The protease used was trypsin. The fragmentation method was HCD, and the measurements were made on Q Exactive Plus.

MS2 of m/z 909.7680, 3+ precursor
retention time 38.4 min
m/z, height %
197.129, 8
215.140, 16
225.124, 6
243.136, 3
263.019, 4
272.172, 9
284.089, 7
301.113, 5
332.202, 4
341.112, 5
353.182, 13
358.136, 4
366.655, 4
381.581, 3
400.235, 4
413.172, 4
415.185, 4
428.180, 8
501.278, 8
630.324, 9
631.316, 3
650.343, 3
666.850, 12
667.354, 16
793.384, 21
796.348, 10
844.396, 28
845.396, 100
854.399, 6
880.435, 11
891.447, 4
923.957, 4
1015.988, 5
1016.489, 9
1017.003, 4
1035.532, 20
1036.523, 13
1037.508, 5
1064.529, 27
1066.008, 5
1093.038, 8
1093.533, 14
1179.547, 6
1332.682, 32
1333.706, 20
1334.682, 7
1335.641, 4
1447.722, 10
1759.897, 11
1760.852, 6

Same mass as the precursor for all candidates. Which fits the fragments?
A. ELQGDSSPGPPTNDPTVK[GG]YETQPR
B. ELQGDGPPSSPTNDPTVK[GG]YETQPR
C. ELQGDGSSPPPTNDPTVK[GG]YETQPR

Choice B, ELQGDGPPSSPTNDPTVK[GG]YETQPR. Count the b and y ions that match: 12 for A, 15 for B and 13 for C.

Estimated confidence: 99%
Assigned peaks: 215.140 is a2, 225.124 is b2-H2O, 243.136 is b2, 272.172 is y2, 301.113 is int. QGD, 353.182 is b3-H2O, 358.136 is int. QGDG, 400.235 is y3, 428.180 is int. PTND, 501.278 is y4, 630.324 is y5, 666.850 is y10++, 667.354 is y10++ isotope, 793.384 is y6, 880.435 is y14++, 923.957 is y15++, 1015.988 is y17++, 1016.489 is y17++ isotope, 1035.532 is y7, 1064.529 is y18++, 1093.038 is y19++, 1093.533 is y19++ isotope, 1332.682 is y10, 1447.722 is y11